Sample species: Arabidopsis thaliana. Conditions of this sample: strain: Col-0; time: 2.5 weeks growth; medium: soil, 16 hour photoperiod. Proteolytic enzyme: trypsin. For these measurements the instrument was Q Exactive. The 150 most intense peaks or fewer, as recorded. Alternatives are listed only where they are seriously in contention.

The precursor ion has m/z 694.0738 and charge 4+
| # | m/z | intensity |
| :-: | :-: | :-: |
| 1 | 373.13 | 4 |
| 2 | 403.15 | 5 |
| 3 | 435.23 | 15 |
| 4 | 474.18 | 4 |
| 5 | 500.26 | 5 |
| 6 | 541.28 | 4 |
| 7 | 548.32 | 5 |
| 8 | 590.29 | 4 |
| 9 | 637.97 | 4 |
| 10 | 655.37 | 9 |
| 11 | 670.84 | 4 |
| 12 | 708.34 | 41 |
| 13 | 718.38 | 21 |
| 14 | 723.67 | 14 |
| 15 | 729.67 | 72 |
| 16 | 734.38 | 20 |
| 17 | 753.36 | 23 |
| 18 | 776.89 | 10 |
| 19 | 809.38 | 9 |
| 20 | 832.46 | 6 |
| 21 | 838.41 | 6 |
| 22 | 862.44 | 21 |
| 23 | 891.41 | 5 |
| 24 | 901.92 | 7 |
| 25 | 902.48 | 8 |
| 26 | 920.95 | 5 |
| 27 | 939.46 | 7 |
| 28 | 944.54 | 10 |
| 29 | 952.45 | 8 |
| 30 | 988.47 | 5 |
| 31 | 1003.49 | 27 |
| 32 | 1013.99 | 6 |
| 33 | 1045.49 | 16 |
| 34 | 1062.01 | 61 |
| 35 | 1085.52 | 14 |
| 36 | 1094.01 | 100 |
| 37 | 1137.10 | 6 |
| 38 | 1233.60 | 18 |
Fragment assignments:
- 1094.01: y18^2+
- 729.67: y18^3+
- 1062.01: y18-64^2+
- 753.36: y19^3+
- 862.44: y7
- 734.38: y6
- 1233.60: y10
- 1045.49: y17^2+
- 435.23: y3
- 1085.52: y18-17^2+
- 952.45: y15^2+
- 901.92: y14^2+
- 500.26: y8^2+
- 403.15: int TADD
- 548.32: y4
Top hit: ITADDAPGETWHM[Oxidation]VFSHQGEIPYR
Match confidence: 90%
Not ruled out: none
Modified residues: oxidation on M13 | Intensity explained: 64% | Cleavages seen: 11 of 23 | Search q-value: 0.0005 | Measured neutral mass: 2772.266 Da